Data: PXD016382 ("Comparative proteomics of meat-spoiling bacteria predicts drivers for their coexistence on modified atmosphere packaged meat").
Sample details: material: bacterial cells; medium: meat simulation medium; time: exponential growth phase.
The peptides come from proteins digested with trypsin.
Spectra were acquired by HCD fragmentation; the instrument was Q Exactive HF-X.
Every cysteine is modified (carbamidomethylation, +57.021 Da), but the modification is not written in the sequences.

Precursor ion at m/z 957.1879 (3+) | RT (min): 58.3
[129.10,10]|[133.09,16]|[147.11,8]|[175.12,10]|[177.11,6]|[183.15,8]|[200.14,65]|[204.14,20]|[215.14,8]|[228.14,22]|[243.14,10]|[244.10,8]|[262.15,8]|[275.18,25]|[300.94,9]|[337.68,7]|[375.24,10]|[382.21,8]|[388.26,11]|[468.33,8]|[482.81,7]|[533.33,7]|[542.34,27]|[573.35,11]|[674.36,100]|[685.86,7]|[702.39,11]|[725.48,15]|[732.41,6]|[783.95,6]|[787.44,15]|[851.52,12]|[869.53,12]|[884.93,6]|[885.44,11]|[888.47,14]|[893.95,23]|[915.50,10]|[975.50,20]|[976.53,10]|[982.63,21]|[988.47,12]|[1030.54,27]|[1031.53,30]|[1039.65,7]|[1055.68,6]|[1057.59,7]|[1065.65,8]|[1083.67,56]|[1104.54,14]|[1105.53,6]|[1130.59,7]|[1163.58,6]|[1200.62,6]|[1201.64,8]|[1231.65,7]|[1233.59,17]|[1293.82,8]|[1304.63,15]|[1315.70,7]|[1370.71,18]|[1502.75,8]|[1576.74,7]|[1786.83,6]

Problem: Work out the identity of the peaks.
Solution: 147.11: y1 +K | 204.14: y2 +G | 275.18: y3 +A | 388.26: y4 +L | 573.35: y6 +NA | 702.39: y7 +E | 888.47: y8 +W | 975.50: y9 +S | 1104.54: y10 +E | 1233.59: y11 +E | 1304.63: y12 +A | 1576.74: y15 +GNT | 893.95: y17(2+) +PL | 468.33: b4 | 725.48: b7 +TGV | 869.53: b9 +GS | 982.63: b10 +I | 1083.67: b11 +T | 542.34: b11(2+) | 1293.82: b13 +PL | 129.10: y1-H2O | 885.44: y17-NH3(2+) | 851.52: b9-H2O | 482.81: b10-H2O(2+) | 1065.65: b11-H2O | 533.33: b11-H2O(2+) | 1055.68: a11 | 215.14: IT internal | 244.10: EN internal | 382.21: PLGN internal

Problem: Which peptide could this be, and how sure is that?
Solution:
- RVVITGVGSITPLGNTAEESWENALAGK [0.99]